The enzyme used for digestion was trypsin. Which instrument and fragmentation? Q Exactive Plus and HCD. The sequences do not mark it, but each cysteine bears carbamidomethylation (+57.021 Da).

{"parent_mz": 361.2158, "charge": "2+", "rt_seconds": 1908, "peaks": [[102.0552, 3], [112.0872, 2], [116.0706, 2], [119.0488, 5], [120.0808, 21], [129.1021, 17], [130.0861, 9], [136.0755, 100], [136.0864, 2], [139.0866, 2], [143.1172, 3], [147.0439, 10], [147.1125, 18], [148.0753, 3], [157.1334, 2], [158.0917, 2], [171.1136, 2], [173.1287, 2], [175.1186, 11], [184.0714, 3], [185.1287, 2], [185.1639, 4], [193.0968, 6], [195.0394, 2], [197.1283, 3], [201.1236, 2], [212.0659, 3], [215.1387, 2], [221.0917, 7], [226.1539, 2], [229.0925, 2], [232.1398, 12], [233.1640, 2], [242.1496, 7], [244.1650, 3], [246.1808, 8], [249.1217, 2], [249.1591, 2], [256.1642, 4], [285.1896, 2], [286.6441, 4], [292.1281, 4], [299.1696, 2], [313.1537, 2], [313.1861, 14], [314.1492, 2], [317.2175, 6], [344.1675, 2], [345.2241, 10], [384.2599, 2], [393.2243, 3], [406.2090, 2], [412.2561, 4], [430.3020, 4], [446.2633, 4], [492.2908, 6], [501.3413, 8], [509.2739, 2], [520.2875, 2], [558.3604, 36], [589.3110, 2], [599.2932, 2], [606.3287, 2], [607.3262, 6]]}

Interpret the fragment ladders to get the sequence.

The 2+ precursor ion, m/z 361.2158, has neutral mass 720.417 Da.

We read the y series from the C-terminus, starting from water plus a proton (19.018):
y1 147.1125: +128.0947 = K
y2 246.1808: +99.0683 = V
y3 317.2175: +71.0367 = A
y4 430.3020: +113.0845 = L/I
y5 501.3413: +71.0393 = A
y6 558.3604: +57.0191 = G
MH+ minus the last y ion: 163.06 = Y

Stepping through the b ions from the N-terminus, beginning from a proton (1.007):
b2 221.0917: +220.0844 = a gap (could be G + Y, in either order)
b3 292.1281: +71.0364 = A

The peptide matched here is YGALAVK; its mass is calculated as 720.417 Da. Note that the steps do not separate L from I.

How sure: almost certain
Fragment matches:
y1-H2O	129.1021
y1-NH3	130.0861
imm. Y	136.0755
int. AV-CO	143.1172
y1	147.1125
int. AL-CO	157.1334
int. AV	171.1136
int. AL	185.1287
a2	193.0968
b2	221.0917
int. GAL	242.1496
y2	246.1808
int. ALA	256.1642
b3	292.1281
int. GALA	313.1861
y3	317.2175
y4	430.3020
y5	501.3413
y6	558.3604